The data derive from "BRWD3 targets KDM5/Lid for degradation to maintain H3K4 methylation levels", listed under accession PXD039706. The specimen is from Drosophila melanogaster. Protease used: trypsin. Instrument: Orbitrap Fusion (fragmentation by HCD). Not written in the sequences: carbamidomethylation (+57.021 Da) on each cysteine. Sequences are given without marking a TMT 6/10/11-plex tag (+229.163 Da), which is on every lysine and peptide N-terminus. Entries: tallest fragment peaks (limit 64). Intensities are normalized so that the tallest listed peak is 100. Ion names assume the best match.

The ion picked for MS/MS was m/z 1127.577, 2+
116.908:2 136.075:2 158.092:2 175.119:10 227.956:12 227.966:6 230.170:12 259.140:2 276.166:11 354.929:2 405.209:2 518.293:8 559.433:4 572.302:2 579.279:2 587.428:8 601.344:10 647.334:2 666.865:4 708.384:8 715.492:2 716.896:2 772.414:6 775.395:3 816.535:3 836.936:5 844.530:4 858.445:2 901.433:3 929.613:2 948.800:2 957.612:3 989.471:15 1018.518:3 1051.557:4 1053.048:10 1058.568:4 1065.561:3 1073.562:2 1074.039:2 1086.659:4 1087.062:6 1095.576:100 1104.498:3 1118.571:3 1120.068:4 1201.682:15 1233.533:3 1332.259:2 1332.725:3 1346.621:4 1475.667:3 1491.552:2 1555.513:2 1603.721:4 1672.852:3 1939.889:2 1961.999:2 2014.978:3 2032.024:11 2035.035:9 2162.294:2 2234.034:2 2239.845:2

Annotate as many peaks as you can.
1095.576: parent-CH4SO++
1201.682: b6+
989.471: y8-CH4SO+
230.170: whole tag
276.166: y2+
175.119: y1+
518.293: y4+
587.428: b1+
559.433: a1+
1086.659: b5+
1603.721: y13-CH4SO+
666.865: b7++
1346.621: y11-CH4SO+
844.530: b3+
957.612: b4+
1118.571: parent-H2O++
775.395: y6+
816.535: a3+
1332.725: b7+
1475.667: y12-CH4SO+
1672.852: b10-CH4SO+
1104.498: y9-CH4SO+
259.140: y2-NH3+
647.334: y5+
715.492: b2+
158.092: y1-NH3+
405.209: y3+
929.613: a4+

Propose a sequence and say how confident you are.
KQELEDMM(+15.99)QELETR
Chance of being right: 98%

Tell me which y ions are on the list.
y1, y2, y3, y4, y5 and y6.

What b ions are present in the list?
b1, b2, b3, b4, b5, b6 and b7.